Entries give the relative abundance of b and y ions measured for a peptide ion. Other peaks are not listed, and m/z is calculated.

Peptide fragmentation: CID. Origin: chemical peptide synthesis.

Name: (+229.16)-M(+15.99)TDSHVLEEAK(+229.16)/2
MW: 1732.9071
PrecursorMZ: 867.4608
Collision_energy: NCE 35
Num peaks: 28
376.276 15 y(1)
377.206 8 b(1)
409.189 2 b(5)^2
409.745 1 y(5)^2
447.313 30 y(2)
459.279 2 y(6)^2
515.265 2 b(7)^2
527.808 1 y(7)^2
576.355 26 y(3)
579.787 4 b(8)^2
593.280 52 b(3)
628.838 5 y(9)^2
644.308 2 b(9)^2
679.827 10 b(10)^2
680.312 13 b(4)
705.398 30 y(4)
817.371 9 b(5)
818.482 41 y(5)
916.440 18 b(6)
917.551 20 y(6)
1029.524 10 b(7)
1054.609 11 y(7)
1141.641 100 y(8)
1158.566 16 b(8)
1256.668 3 y(9)
1287.609 19 b(9)
1357.716 9 y(10)
1358.646 18 b(10)

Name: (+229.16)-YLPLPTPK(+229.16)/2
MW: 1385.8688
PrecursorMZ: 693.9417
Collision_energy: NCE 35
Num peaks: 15
336.218 1 y(4)^2
376.276 3 y(1)
392.760 3 y(5)^2
393.234 49 b(1)
473.328 47 y(2)
497.829 6 y(7)^2
506.318 94 b(2)
574.376 3 y(3)
603.370 5 b(3)
671.429 63 y(4)
716.454 29 b(4)
784.513 4 y(5)
881.566 100 y(6)
914.555 14 b(6)
994.650 14 y(7)

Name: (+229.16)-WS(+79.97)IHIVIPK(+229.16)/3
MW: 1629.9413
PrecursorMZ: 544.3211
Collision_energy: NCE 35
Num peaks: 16
237.168 2 y(2)^2
343.244 1 y(4)^2
376.276 9 y(1)
416.250 2 b(1)
417.199 23 b(4)^2
468.316 2 y(6)^2
473.328 100 y(2)
523.275 62 b(6)^2
524.858 11 y(7)^2
579.817 48 b(7)^2
583.248 2 b(2)
586.413 16 y(3)
685.481 17 y(4)
696.332 2 b(3)
798.565 5 y(5)
833.391 3 b(4)

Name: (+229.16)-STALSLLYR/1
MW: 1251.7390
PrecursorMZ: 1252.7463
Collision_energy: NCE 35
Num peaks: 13
418.250 5 b(2)
451.266 1 y(3)
489.287 17 b(3)
564.350 3 y(4)
602.371 31 b(4)
651.382 3 y(5)
689.403 44 b(5)
764.466 3 y(6)
802.487 59 b(6)
835.504 6 y(7)
915.571 100 b(7)
936.551 4 y(8)
1078.635 58 b(8)

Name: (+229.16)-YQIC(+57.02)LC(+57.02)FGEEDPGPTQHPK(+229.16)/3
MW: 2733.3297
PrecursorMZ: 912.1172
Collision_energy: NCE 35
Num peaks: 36
305.697 1 y(3)^2
376.276 13 y(1)
393.234 2 b(1)
468.777 4 y(6)^2
473.328 42 y(2)
497.288 5 y(7)^2
521.292 3 b(2)
545.814 100 y(8)^2
603.327 4 y(9)^2
610.387 7 y(3)
634.376 5 b(3)
667.849 2 y(10)^2
732.370 1 y(11)^2
738.446 3 y(4)
760.881 2 y(12)^2
794.407 6 b(4)
834.415 3 y(13)^2
839.494 3 y(5)
936.546 5 y(6)
993.568 5 y(7)
1050.988 1 y(16)^2
1067.521 6 b(6)
1090.621 11 y(8)
1107.530 1 y(17)^2
1131.511 8 b(17)^2
1171.559 2 y(18)^2
1180.038 1 b(18)^2
1205.648 2 y(9)
1214.590 4 b(7)
1271.611 1 b(8)
1334.690 1 y(10)
1400.654 3 b(9)
1529.697 4 b(10)
1644.724 34 b(11)
1667.823 3 y(13)
1798.798 2 b(13)

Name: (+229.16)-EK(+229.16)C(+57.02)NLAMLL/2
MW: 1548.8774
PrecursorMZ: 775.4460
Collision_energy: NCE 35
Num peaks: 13
359.213 2 b(1)
376.226 2 y(3)
495.776 7 b(4)^2
552.318 22 b(5)^2
587.836 85 b(6)^2
653.357 98 b(7)^2
709.899 100 b(8)^2
716.471 1 b(2)
990.544 1 b(4)
1103.628 2 b(5)
1174.665 4 b(6)
1191.679 2 y(8)
1305.706 2 b(7)

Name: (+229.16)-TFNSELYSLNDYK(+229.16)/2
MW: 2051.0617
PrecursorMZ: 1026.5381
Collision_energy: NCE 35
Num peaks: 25
331.218 5 b(1)
376.276 17 y(1)
478.286 6 b(2)
539.339 100 y(2)
592.329 7 b(3)
654.366 8 y(3)
679.361 8 b(4)
730.877 2 y(10)^2
768.409 26 y(4)
808.404 53 b(5)
861.433 1 y(12)^2
881.493 14 y(5)
921.488 42 b(6)
968.525 42 y(6)
1084.551 28 b(7)
1131.588 23 y(7)
1171.583 9 b(8)
1244.672 25 y(8)
1284.667 4 b(9)
1373.715 7 y(9)
1398.710 3 b(10)
1460.747 5 y(10)
1513.737 44 b(11)
1574.790 6 y(11)
1721.858 9 y(12)

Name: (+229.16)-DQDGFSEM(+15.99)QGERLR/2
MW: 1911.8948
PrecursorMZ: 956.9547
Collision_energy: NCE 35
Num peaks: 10
345.197 11 b(1)
444.304 6 y(3)
588.283 100 b(3)
663.317 17 y(11)^2
784.860 61 y(13)^2
869.899 6 b(13)^2
879.405 11 b(6)
905.462 6 y(7)
1008.447 11 b(7)
1325.627 39 y(11)

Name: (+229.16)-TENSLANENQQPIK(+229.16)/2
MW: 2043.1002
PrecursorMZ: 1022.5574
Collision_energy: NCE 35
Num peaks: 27
331.218 4 b(1)
376.276 38 y(1)
460.260 12 b(2)
489.360 8 y(2)
574.303 13 b(3)
586.413 100 y(3)
661.335 25 b(4)
714.471 11 y(4)
774.419 30 b(5)
842.530 7 y(5)
845.457 29 b(6)
857.452 1 y(13)^2
956.573 26 y(6)
959.500 24 b(7)
1085.615 10 y(7)
1088.542 35 b(8)
1199.658 23 y(8)
1202.585 17 b(9)
1270.695 30 y(9)
1330.644 31 b(10)
1383.779 10 y(10)
1458.702 58 b(11)
1470.811 7 y(11)
1555.755 5 b(12)
1584.854 8 y(12)
1668.839 16 b(13)
1713.897 1 y(13)

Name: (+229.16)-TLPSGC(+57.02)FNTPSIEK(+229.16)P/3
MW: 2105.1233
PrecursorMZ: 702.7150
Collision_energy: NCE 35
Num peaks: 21
331.218 3 b(1)
444.302 22 b(2)
450.274 69 y(6)^2
473.328 28 y(2)
500.797 6 y(7)^2
557.819 3 y(8)^2
602.371 53 y(3)
628.387 8 b(4)
631.353 11 y(9)^2
685.408 31 b(5)
715.455 11 y(4)
783.395 3 y(12)^2
802.487 17 y(5)
831.922 6 y(13)^2
845.439 17 b(6)
899.540 100 y(6)
992.507 14 b(7)
996.037 28 b(14)^2
1000.588 6 y(7)
1106.550 19 b(8)
1207.598 39 b(9)